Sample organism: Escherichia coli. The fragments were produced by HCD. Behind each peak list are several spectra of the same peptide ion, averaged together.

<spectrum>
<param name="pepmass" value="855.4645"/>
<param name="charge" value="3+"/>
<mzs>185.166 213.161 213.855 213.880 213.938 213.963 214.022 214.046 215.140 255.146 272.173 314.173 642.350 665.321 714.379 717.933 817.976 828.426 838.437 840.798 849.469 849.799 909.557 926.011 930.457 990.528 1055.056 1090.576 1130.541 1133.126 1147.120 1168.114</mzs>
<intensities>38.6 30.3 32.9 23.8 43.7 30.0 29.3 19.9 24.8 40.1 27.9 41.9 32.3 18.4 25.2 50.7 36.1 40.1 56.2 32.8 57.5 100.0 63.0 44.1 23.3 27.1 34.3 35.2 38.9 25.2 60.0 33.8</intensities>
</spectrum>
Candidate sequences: {"VLSREESEAEQAVARPQVTVIPR": "99%"}
Modifications: none
Chemical formula: C109H186N34O37
Share of listed intensity explained: 66%
Bond coverage: 9 of 22
From protein: Poly(A) polymerase I (pcnB, P0ABF1)
Position in protein: 12-34
Residues the ladder does not order: V1-L2, S3-R4, S7-E8, A9-E10, Q11-A12, V13-R15, P16-V20, P22-R23
Annotation: 185.166 = a2; 213.161 = b2; 255.146 = y2-NH3; 272.173 = y2; 665.321 = b12 2+; 714.379 = b6; 717.933 = y13 2+; 817.976 = y15 2+; 828.426 = b15 2+; 849.469 = p-H2O 3+; 849.799 = p-NH3 3+; 909.557 = y8; 926.011 = y17 2+; 930.457 = b8; 1055.056 = y19 2+; 1090.576 = b20 2+; 1130.541 = b10; 1147.120 = b21 2+; 1168.114 = y21-NH3 2+